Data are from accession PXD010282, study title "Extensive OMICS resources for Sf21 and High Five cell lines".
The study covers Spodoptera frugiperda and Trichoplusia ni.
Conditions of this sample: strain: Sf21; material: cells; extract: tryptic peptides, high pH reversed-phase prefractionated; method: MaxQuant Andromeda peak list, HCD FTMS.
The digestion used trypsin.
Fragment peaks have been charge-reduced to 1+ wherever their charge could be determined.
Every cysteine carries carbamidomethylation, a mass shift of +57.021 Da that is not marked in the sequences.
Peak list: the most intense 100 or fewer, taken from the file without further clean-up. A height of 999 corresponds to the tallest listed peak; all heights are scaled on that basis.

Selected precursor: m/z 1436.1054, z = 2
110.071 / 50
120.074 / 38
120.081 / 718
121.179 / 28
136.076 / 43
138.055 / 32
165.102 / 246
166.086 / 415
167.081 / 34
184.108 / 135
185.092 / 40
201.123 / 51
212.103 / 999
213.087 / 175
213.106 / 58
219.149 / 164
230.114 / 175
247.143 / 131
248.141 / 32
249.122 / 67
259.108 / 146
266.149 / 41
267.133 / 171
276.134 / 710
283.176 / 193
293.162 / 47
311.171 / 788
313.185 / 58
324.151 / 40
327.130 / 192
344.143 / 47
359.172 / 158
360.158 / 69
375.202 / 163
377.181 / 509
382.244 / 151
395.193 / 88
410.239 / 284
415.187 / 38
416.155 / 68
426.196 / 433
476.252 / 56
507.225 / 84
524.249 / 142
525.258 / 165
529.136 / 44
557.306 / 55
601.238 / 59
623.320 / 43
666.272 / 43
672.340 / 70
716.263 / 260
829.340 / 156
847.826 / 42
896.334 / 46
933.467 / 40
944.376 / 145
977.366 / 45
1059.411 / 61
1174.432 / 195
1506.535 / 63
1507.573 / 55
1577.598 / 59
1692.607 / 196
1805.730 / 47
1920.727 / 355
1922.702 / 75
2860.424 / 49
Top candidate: YDHGQDLDDDGSGMADIDPNVVFQTF - 0.99
Chemical formula: C123H175N31O47S; Mass error: -0.5 ppm; Share of listed intensity explained: 56%; Bond coverage: 14 of 25; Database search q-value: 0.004; Source protein: DnaJ homolog subfamily C member 7 (SFRICE000738.2, A0A2H1WDK6); Taxon: Spodoptera frugiperda; Specificity: one end was not made by the enzyme; Residues whose order the peaks leave open: Y1-H3, G4-Q5, G11-M14, I17-D18, P19-F23
Fragment matches:
- 110.071: immonium H
- 120.081: immonium F
- 136.076: immonium Y
- 166.086: y1
- 249.122: y2-H2O
- 267.133: y2
- 311.171: int PNV
- 313.185: int NVV
- 327.130: int DPN
- 344.143: int DLD
- 375.202: int VFQ
- 377.181: y3-H2O
- 395.193: y3
- 410.239: int PNVV
- 416.155: b3
- 426.196: int DPNV
- 476.252: int VFQT
- 524.249: y4-H2O
- 557.306: int PNVVF
- 601.238: b5
- 623.320: y5-H2O
- 716.263: b6
- 829.340: b7
- 933.467: y8-H2O
- 944.376: b8
- 1059.411: b9
- 1174.432: b10
- 1506.535: b14
- 1577.598: b15
- 1692.607: b16
- 1920.727: b18